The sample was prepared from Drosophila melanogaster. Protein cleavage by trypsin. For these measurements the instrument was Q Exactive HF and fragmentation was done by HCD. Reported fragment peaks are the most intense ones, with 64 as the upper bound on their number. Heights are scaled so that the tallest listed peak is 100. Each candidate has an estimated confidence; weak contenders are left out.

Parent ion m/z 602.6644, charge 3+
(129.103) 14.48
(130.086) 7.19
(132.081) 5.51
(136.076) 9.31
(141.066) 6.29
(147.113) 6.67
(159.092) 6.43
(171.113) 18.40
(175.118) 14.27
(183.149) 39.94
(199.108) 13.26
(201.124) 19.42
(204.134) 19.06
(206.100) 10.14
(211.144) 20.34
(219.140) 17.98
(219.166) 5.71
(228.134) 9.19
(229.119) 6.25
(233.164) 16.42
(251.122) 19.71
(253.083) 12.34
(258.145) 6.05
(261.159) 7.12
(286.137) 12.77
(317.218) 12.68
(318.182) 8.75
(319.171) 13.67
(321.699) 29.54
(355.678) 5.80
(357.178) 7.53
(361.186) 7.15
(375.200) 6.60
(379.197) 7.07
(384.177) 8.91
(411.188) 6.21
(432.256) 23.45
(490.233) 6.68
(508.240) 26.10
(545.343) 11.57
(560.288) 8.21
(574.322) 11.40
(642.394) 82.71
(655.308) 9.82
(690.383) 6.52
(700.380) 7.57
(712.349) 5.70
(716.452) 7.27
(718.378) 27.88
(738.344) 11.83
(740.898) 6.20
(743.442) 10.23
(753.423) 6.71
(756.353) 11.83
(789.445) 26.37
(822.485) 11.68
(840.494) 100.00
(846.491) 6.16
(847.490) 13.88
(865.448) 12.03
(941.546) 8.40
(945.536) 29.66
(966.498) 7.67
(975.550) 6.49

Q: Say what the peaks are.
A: 171.11 int(LG); 175.12 y1; 183.15 a2; 199.11 int(TP); 211.14 b2; 258.15 int(LGS); 319.17 y3; 321.70 y6^2+; 379.20 int(PPPS); 411.19 int(PPSE); 432.26 y4; 508.24 int(PPPSE); 545.34 y5; 642.39 y6; 655.31 int(PPPSEF); 690.38 a7; 718.38 b7; 740.90 y14-H2O^2+; 743.44 y7; 822.49 y8-H2O; 840.49 y8; 865.45 b8; 941.55 y9; 966.50 b9

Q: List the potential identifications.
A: PLPPPSEFTPTPLLGSR (very high, 99%)

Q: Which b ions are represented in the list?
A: b2, b7, b8 and b9.

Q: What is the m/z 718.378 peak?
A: The peak at m/z 718.378 is assigned to b7, which represents the first 7 residues (PLPPPSE), charge 1+.

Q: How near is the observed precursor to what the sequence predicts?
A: Calculation gives m/z 602.6647, hence an error of -0.5 ppm.